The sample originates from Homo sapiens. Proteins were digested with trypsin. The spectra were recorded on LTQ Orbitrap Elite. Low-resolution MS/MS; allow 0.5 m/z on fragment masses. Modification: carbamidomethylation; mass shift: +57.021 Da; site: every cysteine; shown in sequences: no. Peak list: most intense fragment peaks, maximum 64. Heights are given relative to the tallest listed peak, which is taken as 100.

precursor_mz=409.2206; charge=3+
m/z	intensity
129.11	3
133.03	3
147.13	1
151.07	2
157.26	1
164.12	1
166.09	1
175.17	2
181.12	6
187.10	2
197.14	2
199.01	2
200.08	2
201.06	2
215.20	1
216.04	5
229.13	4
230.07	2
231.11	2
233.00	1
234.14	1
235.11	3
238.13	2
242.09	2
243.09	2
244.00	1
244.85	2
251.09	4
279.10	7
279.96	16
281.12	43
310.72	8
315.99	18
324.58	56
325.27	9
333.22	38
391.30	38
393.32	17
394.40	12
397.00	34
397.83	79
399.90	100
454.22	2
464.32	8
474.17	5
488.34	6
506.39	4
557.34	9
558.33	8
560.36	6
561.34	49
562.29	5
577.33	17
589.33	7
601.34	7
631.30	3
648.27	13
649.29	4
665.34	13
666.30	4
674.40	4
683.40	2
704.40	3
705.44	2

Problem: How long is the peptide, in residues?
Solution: Peptide length = 11 residues.

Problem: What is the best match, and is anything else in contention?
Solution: GHLENNPALEK(+4.03) (prob. 98%)

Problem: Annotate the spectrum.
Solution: 151.07 y1, 393.32 y3, 464.32 y4, 561.34 y5, 281.12 y5^2, 665.34 b6, 333.22 b6^2, 648.27 b6-NH3, 562.29 y5 M+1, 649.29 b6-NH3 M+1, 666.30 b6 M+1

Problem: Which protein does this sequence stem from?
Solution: Putative ribosomal protein uL10-like (RPLP0P6, Q8NHW5), residues 67 to 77 (other genes whose proteins hold it: 1).

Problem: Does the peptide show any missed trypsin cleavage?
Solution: Zero missed sites.